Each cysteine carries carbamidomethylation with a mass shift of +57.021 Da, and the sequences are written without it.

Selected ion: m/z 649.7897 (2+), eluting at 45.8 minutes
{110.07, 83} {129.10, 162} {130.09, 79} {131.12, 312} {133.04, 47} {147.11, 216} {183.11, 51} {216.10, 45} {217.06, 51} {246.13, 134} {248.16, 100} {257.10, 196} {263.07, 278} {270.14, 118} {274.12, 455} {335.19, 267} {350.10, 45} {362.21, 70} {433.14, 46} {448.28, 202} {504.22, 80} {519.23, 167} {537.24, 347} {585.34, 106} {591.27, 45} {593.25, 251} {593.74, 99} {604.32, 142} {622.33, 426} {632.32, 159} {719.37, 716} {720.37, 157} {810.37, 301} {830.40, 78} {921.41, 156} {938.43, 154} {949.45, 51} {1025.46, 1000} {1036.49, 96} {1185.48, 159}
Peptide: ICSQCSDISTK (prob. 0.99)
Error: +0.5 ppm
Protein: RNA-binding protein RO60 (RO60, P10155)
Residues: 98-108
Order taken from the database: C5-D7
Assignments:
ion	m/z
y1-H2O	129.10
y1-NH3	130.09
imm C(cam)	133.04
y1	147.11
SQ internal	216.10
a2	246.13
y2	248.16
b2	274.12
y3	335.19
y4	448.28
y9-H2O++	504.22
y10++	593.25
y6-H2O	632.32
y7	810.37
y8-NH3	921.41
y8	938.43
y9	1025.46
y10	1185.48

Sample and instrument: Organism(s): Homo sapiens. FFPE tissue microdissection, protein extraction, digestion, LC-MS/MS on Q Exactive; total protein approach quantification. MS2 fragmentation method: HCD.